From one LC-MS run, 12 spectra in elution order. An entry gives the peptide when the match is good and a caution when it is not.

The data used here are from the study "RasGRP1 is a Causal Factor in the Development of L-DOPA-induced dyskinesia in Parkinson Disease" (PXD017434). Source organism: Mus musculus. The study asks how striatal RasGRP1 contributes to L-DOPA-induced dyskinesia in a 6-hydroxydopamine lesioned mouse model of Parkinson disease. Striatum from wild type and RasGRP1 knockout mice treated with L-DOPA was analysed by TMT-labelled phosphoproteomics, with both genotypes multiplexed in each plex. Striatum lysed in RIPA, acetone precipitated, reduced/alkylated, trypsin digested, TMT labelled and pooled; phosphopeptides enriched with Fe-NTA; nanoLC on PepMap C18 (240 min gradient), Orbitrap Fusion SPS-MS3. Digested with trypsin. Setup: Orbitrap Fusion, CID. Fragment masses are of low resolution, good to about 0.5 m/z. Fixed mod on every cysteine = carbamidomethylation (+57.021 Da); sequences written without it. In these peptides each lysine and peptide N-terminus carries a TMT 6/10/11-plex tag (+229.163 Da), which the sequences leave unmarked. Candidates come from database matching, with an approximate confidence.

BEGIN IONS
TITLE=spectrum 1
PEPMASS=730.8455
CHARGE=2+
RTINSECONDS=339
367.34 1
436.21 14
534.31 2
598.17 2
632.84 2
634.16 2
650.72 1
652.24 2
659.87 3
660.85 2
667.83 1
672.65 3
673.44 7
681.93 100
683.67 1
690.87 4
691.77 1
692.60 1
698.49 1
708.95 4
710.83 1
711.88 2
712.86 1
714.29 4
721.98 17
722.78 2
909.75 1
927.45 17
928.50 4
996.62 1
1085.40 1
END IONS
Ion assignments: p-H3PO4^2 (681.93) | p-H2O^2 (721.98) | y8 (927.45) | b2-H3PO4 (436.21) | b4-H2O (714.29) | y8 M+1 (928.50)
Likeliest peptide: HS(ph)PTPQQSNR
Assignment confidence: 0.90
Calculated monoisotopic mass: 1459.6772 Da
Bond coverage: 1 of 9
Precursor neutral mass: 1459.676 Da

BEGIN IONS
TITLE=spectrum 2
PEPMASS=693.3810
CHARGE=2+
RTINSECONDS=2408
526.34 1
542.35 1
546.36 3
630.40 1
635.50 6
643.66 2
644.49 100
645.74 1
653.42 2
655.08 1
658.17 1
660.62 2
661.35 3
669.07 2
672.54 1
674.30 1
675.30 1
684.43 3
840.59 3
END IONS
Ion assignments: p-H3PO4^2 (644.49) | b5 (840.59) | y3 (546.36) | p-H2O^2 (684.43) | y4 (661.35) | b3-H3PO4 (526.34)
Likeliest peptide: RAS(ph)TDLGK
Assignment confidence: 0.55
Other contenders: RAST(ph)DLGK, probability 0.35
Positional isomers that this scan does not fully resolve.
Precursor neutral mass: 1384.747 Da

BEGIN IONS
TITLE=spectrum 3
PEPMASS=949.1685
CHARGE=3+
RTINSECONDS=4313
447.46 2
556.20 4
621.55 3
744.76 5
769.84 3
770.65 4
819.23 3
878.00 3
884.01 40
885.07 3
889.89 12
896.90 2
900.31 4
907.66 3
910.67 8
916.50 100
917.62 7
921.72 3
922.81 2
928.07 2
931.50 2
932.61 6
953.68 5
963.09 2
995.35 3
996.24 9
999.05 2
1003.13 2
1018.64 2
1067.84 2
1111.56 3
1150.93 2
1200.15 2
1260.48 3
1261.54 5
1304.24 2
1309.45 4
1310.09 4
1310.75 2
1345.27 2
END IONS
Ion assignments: p-H3PO4^3 (916.50) | b7-H3PO4^2 (556.20) | y11^2 (819.23) | y8-H3PO4^2 (621.55) | b7-H3PO4 (1111.56) | y2 (447.46) | b16-H3PO4^2 (1150.93)
Likeliest peptide: SPAEAKS(ph)PAEAKS(ph)PAEAK
Assignment confidence: 0.60
Other contenders: S(ph)PAEAKSPAEAKS(ph)PAEAK, probability 0.30
Positional isomers that this scan does not fully resolve.
Precursor neutral mass: 2844.484 Da

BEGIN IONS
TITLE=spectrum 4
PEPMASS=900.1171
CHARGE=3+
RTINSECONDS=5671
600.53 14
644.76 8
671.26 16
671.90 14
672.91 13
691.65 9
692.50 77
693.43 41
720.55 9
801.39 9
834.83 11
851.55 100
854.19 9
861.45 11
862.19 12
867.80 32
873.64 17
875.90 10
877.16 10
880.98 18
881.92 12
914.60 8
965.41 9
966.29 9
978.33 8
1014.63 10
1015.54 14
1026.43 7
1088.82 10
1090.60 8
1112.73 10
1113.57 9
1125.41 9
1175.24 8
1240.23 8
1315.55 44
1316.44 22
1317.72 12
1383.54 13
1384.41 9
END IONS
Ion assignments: y11^2 (692.50) | b11 (1315.55) | p-H3PO4^3 (867.80) | b11 M+1 (1316.44) | y4 (671.26) | y9^2 (600.53) | y7 (1015.54) | y11 (1383.54) | b18^2 (1014.63) | b16-H2O^2 (877.16) | y8 (1112.73) | b7 (965.41) | y11 M+1 (1384.41)
Likeliest peptide: SS(ph)PPATDPGPVPSSPSQEPPTK
Assignment confidence: 0.70
Other contenders: SSPPAT(ph)DPGPVPSSPSQEPPTK, probability 0.10
Positional isomers that this scan does not fully resolve.
Precursor neutral mass: 2697.329 Da

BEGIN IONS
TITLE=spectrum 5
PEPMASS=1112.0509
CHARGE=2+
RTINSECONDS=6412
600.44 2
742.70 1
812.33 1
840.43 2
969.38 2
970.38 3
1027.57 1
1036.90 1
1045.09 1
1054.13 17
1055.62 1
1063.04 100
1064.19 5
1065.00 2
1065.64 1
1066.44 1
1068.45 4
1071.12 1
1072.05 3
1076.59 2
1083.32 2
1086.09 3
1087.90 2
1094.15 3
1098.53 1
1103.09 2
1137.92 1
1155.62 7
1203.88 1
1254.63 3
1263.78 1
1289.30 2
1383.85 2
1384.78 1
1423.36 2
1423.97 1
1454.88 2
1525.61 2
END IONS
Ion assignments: p-H3PO4^2 (1063.04) | y9 (1155.62) | b8 (1068.45) | y10 (1254.63) | b8-H3PO4 (970.38) | b4-H3PO4 (600.44) | y13 (1525.61) | y11 (1383.85) | b9-H3PO4 (1027.57) | y11 M+1 (1384.78)
Likeliest peptide: DSVS(ph)AAEVGTGQYATTK
Assignment confidence: 0.45
Other contenders: DS(ph)VSAAEVGTGQYATTK, probability 0.40
Positional isomers that this scan does not fully resolve.
Precursor neutral mass: 2222.087 Da

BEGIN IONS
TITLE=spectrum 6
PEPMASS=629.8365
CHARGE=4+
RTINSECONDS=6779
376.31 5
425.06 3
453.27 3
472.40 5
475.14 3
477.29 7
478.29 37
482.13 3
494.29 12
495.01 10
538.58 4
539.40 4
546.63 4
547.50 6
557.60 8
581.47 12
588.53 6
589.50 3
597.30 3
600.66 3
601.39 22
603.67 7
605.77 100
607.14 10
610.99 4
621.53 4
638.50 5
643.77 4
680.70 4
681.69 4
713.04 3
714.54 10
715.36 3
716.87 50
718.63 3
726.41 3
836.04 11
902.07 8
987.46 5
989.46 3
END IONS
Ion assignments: p-H3PO4^4 (605.77) | y8^2 (716.87) | y8^3 (478.29) | y11^3 (601.39) | b8-H3PO4^2 (494.29) | y10^3 (557.60) | y2 (477.29) | b11^2 (713.04)
Likeliest peptide: SSAIQMGT(ph)PELEKETK
Assignment confidence: 0.95
Calculated monoisotopic mass: 2515.3213 Da
Bond coverage: 5 of 15
Precursor neutral mass: 2515.317 Da

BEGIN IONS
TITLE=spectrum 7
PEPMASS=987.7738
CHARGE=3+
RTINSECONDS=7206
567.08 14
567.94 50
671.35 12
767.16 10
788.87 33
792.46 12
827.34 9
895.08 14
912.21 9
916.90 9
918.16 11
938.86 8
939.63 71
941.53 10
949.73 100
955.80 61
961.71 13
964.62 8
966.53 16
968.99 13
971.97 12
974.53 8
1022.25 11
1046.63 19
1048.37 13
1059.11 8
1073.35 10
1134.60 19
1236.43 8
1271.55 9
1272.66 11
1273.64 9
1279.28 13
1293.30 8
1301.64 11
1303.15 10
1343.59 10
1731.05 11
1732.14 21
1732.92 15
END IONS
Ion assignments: y8 (939.63) | y6 (671.35) | b7 (974.53) | b22-H2O^2 (1293.30)
Likeliest peptide: QAEDTISNASSQLSS(ph)PPTS(ph)PQSSPR
Assignment confidence: 0.20
Other contenders: QAEDTISNASSQLSSPPTS(ph)PQSS(ph)PR, probability 0.10; QAEDTISNASSQLS(ph)SPPTS(ph)PQSSPR, probability 0.05
Positional isomers that this scan does not fully resolve.
Precursor neutral mass: 2960.300 Da

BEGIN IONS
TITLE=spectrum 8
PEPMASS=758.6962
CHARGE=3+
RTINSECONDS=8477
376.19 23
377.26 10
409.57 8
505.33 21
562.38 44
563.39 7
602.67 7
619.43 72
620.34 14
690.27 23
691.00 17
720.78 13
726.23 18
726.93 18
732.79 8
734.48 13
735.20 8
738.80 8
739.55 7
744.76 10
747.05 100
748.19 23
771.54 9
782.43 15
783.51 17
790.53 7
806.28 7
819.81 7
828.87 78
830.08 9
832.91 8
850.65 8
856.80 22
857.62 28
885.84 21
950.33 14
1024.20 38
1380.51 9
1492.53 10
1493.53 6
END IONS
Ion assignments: b10^2 (747.05) | y4 (619.43) | y3 (562.38) | b9^2 (690.27) | y1 (376.19) | b12^2 (856.80) | y2 (505.33) | b13^2 (885.84) | y5 (782.43) | b14^2 (950.33) | y4 M+1 (620.34) | b10 (1492.53) | y3 M+1 (563.39) | b10 M+1 (1493.53)
Likeliest peptide: IQNTGDY(ph)YDLYGGEK
Assignment confidence: 0.50
Other contenders: IQNTGDYY(ph)DLYGGEK, probability 0.25; IQNT(ph)GDYYDLYGGEK, probability 0.15
Positional isomers that this scan does not fully resolve.
Precursor neutral mass: 2273.067 Da

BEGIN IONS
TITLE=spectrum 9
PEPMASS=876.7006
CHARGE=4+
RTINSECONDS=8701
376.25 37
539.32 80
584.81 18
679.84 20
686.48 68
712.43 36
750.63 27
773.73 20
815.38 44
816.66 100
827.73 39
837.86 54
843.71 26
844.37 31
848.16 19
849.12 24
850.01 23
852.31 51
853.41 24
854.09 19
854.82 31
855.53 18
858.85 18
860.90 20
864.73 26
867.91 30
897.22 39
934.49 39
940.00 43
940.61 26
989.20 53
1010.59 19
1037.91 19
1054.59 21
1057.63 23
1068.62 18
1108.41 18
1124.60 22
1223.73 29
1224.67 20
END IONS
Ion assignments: b17^3 (816.66) | y2 (539.32) | y3 (686.48) | b21^3 (989.20) | p-H3PO4^4 (852.31) | y4 (815.38) | b19^3 (897.22) | y1 (376.25) | b14^3 (712.43) | b18^3 (854.82) | b19-H3PO4^3 (864.73) | y6 (1057.63) | b15^2 (1124.60) | b16^3 (773.73) | b14-H3PO4^3 (679.84) | b10^2 (848.16) | y15^2 or b13^2 (1010.59)
Likeliest peptide: RYSDKYNVPISS(ph)ADIAQNQEFYK
Assignment confidence: 0.50
Other contenders: RYSDKYNVPIS(ph)SADIAQNQEFYK, probability 0.35; RYSDKY(ph)NVPISSADIAQNQEFYK, probability 0.05; RYS(ph)DKYNVPISSADIAQNQEFYK, probability 0.05
Positional isomers that this scan does not fully resolve.
Precursor neutral mass: 3502.773 Da

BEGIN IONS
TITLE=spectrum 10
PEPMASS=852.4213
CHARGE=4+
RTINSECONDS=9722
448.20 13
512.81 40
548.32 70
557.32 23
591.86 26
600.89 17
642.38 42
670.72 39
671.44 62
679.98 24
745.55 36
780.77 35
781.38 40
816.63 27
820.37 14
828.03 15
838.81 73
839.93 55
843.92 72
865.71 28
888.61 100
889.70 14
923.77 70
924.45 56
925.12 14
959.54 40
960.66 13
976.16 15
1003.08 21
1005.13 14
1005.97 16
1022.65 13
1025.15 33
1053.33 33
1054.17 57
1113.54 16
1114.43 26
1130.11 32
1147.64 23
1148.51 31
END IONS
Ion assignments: y14^2 (888.61) | y15^2 (923.77) | b14^2 (781.38) | y16^2 (959.54) | y18^2 (1053.33) | y17^2 (1025.15) | b16^2 or y23^3 (865.71) | b15^2 (816.63) | b12^2 (679.98) | y20^2 or y8-H2O (1147.64) | b9^2 (557.32) | b10^2 (600.89) | b9 (1113.54) | p-H3PO4^4 (828.03) | y17-H3PO4^2 (976.16)
Likeliest peptide: SPPVAMETASTGMAAVPDALDHSPSST(ph)LK
Assignment confidence: 0.35
Other contenders: SPPVAMETASTGMAAVPDALDHSPSS(ph)TLK, probability 0.25; SPPVAMETASTGMAAVPDALDHSPS(ph)STLK, probability 0.20; SPPVAMETASTGMAAVPDALDHS(ph)PSSTLK, probability 0.05
Positional isomers that this scan does not fully resolve.
Precursor neutral mass: 3405.656 Da

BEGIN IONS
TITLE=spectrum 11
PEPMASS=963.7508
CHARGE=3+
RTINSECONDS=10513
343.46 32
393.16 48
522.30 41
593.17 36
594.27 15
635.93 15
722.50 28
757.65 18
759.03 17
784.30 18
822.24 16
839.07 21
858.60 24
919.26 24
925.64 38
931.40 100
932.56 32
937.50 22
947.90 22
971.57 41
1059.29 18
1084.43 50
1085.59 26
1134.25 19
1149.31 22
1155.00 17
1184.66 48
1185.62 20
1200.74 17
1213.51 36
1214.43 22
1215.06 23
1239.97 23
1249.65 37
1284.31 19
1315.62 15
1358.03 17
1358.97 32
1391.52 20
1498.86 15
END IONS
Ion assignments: p-H3PO4^3 (931.40) | b17^2 (1084.43) | y3 (393.16) | b19^2 (1184.66) | b7 (971.57) | y4 (522.30) | y5 (593.17) | b9 (1213.51) | b1 (343.46) | y6 (722.50) | b6 (858.60) | b20-H2O^2 (1239.97) | b9 M+1 (1214.43) | b18^2 (1149.31) | y14^2 (839.07) | y11 (1391.52) | b22^2 (1358.03) | b12 (1498.86) | y5 M+1 (594.27) | b10^2 (635.93)
Likeliest peptide: LPSESDLLEGEVT(ph)DEDEEAEMSR
Assignment confidence: 0.85
Calculated monoisotopic mass: 2888.2361 Da
Bond coverage: 11 of 22
Precursor neutral mass: 2888.231 Da

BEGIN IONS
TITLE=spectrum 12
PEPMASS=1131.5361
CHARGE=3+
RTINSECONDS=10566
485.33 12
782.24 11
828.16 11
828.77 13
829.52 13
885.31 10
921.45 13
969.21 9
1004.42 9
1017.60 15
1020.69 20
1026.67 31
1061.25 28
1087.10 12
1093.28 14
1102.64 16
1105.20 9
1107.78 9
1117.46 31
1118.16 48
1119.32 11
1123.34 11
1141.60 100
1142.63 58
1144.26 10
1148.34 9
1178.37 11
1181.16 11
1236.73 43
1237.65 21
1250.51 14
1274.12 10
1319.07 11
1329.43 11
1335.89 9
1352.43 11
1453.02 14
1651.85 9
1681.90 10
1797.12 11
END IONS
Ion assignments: y10 (1141.60) | y10 M+1 (1142.63) | b9 or y22^2 (1236.73) | b18-H2O^2 (1117.46) | b16^2 (1026.67) | b17-H2O^2 (1061.25) | b16-H2O^2 (1017.60) | b6 (921.45) | b3-H3PO4 (485.33) | b21-H2O^2 (1274.12)
Likeliest peptide: ATT(ph)PQLTDVSEDLDQQSLPSEPEEALNR
Assignment confidence: 0.45
Other contenders: AT(ph)TPQLTDVSEDLDQQSLPSEPEEALNR, probability 0.10
Positional isomers that this scan does not fully resolve.
Precursor neutral mass: 3391.586 Da